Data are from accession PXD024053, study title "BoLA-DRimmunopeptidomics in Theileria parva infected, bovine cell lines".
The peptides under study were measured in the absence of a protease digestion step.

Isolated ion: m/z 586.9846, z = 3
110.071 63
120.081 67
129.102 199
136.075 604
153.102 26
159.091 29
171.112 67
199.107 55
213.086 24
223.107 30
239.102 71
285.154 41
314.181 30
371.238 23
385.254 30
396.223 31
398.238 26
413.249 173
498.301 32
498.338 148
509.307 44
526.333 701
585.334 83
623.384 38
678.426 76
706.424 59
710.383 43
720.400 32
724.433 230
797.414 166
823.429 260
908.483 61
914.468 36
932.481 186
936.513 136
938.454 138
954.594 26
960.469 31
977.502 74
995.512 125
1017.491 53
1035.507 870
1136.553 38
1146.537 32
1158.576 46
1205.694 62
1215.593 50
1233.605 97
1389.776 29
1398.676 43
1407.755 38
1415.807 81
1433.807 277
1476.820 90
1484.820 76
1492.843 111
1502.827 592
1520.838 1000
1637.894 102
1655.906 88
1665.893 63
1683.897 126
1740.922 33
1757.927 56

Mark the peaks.
b14 at 1520.838, y9 at 1035.507, b5 at 526.333, imm Y at 136.075, b14-H2O at 1502.827, b13 at 1433.807, y7 at 823.429, b7 at 724.433, b4 at 413.249, a5 at 498.338, y8 at 938.454, b9 at 936.513, b15 at 1683.897, a14 at 1492.843, y11 at 1233.605, a15 at 1655.906, b13-H2O at 1415.807, y2 at 239.102, internal PT-CO at 171.112, b15-H2O at 1665.893, b11 at 1205.694, b7-H2O at 706.424, internal PT at 199.107, y9-H2O at 1017.491, y11-H2O at 1215.593, b5-NH3 at 509.307, internal PDIRID at 710.383, internal GQV at 285.154, b6 at 623.384, y10 at 1136.553, internal DIRI at 498.301, b4-NH3 at 396.223, b3 at 314.181, a4 at 385.254, internal GQVI at 398.238, internal PD at 213.086

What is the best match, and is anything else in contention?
{"KGQVIPTPDIRIDSYG": 0.99}

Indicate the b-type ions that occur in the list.
b3, b4, b5, b6, b7, b9, b11, b13, b14 and b15.

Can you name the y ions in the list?
y2, y7, y8, y9, y10 and y11.

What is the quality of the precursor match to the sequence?
With a calculated m/z of 586.9843, the error comes to +0.4 ppm.